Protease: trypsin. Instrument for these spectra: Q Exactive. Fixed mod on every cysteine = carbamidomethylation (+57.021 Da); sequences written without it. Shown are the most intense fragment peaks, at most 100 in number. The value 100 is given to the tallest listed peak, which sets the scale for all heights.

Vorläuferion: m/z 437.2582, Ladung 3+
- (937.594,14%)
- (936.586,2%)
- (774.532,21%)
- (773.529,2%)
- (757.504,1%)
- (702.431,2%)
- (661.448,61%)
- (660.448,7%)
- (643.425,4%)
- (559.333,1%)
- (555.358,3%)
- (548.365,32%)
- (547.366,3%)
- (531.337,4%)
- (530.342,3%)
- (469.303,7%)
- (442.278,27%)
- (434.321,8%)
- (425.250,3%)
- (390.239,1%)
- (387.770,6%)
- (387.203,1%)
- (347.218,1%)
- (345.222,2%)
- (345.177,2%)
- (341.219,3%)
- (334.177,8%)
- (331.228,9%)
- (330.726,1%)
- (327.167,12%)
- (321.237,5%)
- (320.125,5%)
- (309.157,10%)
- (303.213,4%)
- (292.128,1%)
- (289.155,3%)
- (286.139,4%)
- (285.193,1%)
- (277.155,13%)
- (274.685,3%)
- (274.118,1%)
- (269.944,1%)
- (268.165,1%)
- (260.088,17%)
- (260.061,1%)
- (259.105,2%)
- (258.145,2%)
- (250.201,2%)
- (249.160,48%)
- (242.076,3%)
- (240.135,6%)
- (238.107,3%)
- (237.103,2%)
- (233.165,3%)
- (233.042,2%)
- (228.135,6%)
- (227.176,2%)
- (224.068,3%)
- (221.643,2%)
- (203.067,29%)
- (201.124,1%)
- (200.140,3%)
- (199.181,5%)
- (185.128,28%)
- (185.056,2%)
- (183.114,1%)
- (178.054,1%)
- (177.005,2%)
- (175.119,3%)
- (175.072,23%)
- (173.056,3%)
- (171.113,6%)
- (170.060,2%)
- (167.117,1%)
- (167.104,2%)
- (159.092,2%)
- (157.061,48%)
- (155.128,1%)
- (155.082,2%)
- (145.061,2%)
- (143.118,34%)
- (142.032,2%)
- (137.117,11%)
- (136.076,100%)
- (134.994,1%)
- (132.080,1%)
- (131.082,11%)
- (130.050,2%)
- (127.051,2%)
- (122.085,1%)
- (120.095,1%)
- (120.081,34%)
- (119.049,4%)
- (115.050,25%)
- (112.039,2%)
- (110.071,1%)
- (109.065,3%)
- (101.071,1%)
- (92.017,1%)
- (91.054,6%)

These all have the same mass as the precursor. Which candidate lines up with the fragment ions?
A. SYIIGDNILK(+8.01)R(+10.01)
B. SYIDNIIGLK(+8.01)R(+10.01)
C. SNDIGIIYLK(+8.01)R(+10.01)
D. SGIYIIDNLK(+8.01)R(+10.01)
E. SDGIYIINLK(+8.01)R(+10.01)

The answer is E. Ion types: b and y; matched: 6 for A, 4 for B, 3 for C, 7 for D and 13 for E.

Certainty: 99%
Fragment annotation:
y1 185.128
y2 321.237
y3 434.321
y4 548.365
y4^2 274.685
y5 661.448
y5^2 331.228
y6 774.532
y6^2 387.770
y7 937.594
y7^2 469.303
b2 203.067
b3 260.088
y1-H2O 167.117
y4-NH3 531.337
y6-NH3 757.504
b2-H2O 185.056
b3-H2O 242.076
a2 175.072
internal GI-CO 143.118
internal DG-CO 145.061
internal GI 171.113
internal DG 173.056
internal II-CO 199.181
internal IN-CO 200.140
internal II 227.176
internal IN 228.135
internal IY-CO 249.160
internal LK(+8.01) 250.201
internal IY 277.155
internal DGI 286.139
internal GIY 334.177
internal IIN 341.219
internal IYI 390.239
imm Y 136.076